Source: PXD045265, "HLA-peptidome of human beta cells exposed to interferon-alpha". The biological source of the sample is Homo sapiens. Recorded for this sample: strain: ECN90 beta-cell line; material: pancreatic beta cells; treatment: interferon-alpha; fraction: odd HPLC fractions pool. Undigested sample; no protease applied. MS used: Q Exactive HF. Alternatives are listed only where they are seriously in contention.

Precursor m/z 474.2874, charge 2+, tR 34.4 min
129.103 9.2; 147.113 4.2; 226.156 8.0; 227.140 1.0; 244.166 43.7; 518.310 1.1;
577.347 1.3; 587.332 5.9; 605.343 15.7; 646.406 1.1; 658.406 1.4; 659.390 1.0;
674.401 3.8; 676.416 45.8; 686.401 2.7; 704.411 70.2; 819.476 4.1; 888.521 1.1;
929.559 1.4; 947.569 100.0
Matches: {"RIFTSVPK": "99%"}
Mods: none
Chemical formula: C44H74N12O11
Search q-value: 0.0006
Taxon: Homo sapiens
Order not shown by the fragments: R1-T4
Labelled peaks: 147.113 y1, 244.166 y2, 518.310 b4, 605.343 b5, 704.411 b6, 129.103 y1-H2O, 226.156 y2-H2O, 227.140 y2-NH3, 587.332 b5-H2O, 686.401 b6-H2O, 577.347 a5, 676.416 a6, 947.569 precursor